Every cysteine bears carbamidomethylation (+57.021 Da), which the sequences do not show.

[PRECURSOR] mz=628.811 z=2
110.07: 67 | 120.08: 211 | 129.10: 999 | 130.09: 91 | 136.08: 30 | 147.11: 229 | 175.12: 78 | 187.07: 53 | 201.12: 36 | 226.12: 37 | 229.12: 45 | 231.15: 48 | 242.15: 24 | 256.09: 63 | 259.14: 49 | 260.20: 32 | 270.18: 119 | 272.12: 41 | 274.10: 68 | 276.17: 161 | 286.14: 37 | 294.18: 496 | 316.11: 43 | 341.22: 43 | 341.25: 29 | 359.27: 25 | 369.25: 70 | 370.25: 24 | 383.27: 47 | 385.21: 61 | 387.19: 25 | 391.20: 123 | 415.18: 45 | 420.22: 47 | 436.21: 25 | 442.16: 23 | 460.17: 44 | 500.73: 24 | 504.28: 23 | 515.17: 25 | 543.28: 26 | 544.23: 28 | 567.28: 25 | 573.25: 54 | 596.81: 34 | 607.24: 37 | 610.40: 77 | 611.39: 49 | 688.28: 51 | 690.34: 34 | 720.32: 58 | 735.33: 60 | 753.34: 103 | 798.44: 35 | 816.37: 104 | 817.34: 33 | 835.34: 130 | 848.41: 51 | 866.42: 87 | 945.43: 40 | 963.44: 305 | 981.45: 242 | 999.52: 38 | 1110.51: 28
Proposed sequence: no confident match

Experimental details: Taxon: Borreliella burgdorferi. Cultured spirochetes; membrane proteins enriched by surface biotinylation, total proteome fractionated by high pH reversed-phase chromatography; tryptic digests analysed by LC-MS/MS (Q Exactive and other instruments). Sample conditions: run type: fraction series; strain: B31-5A4; extract: total proteome, high pH reversed-phase fractionation; fraction: fraction 11.